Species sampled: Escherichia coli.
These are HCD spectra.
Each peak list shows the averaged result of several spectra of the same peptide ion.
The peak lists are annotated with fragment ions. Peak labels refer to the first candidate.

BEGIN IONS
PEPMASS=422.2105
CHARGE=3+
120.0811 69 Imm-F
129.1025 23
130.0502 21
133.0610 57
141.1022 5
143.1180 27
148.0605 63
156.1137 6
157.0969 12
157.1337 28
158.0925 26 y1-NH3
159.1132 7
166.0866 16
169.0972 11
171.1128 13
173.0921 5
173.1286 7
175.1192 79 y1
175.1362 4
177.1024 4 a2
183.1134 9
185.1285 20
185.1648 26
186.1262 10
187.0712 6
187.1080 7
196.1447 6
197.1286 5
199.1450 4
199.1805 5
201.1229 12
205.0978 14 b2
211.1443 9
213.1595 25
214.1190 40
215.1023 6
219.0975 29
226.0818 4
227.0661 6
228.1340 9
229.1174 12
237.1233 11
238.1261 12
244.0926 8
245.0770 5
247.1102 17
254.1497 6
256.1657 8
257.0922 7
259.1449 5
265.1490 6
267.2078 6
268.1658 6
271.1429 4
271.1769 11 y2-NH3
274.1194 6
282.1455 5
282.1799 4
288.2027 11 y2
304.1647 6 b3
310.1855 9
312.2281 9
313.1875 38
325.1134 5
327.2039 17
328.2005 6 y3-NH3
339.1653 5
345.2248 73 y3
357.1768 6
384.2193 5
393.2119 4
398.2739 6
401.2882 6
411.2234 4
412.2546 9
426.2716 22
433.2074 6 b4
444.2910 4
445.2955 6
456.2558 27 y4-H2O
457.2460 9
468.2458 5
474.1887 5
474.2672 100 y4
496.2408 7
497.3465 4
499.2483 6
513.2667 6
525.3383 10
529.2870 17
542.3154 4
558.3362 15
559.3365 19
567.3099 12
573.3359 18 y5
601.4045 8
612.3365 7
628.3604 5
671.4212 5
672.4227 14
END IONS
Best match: FGVEDGSVEGLR
Estimated probability: 0.99
PTMs: none
From protein: Trigger factor (tig, P0A850)
Stretches of unproven order: F1-G2, D5-S7